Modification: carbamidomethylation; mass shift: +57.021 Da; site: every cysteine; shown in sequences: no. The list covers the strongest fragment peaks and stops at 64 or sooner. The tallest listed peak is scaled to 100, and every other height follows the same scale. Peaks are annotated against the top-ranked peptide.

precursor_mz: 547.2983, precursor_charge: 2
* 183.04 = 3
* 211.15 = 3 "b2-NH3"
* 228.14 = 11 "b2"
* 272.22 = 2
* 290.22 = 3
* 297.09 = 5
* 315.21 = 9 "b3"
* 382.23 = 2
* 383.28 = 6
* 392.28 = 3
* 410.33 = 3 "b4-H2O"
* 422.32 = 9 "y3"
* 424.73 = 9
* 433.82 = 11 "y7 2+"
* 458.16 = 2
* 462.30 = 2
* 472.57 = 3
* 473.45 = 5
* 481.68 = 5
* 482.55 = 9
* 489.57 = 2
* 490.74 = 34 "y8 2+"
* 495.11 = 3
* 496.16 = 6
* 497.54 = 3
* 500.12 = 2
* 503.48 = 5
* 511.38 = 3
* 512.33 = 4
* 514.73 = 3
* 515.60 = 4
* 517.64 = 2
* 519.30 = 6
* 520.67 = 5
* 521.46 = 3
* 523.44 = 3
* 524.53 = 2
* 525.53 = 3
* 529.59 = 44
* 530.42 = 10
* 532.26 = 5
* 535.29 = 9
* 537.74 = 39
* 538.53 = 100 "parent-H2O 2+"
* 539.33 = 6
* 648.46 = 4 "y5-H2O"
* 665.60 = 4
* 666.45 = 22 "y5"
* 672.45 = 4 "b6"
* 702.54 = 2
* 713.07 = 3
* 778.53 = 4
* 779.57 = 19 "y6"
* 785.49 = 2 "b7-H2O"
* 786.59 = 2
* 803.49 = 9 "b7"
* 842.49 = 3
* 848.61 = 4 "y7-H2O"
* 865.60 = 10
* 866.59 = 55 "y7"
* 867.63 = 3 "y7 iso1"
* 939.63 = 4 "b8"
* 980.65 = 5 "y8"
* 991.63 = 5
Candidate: LNSIEDMK(+8.01)K(+8.01) [firm]
Modifications: a heavy SILAC label on K8 and a heavy SILAC label on K9 | Chemical formula: C33[13C]12H80N8[15N]4O16S | Intensity explained: 54% | Bond coverage: 7 of 8 | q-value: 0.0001 | Stretches of unproven order: E5-D6

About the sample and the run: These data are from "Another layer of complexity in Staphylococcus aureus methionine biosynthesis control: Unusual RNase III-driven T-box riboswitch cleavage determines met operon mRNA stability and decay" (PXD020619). Taxonomy: Staphylococcus aureus subsp. aureus str. Newman. Proteins were cut into peptides with trypsin. Fragmented using CID. Fragments were measured at unit resolution, so match them within 0.5 m/z.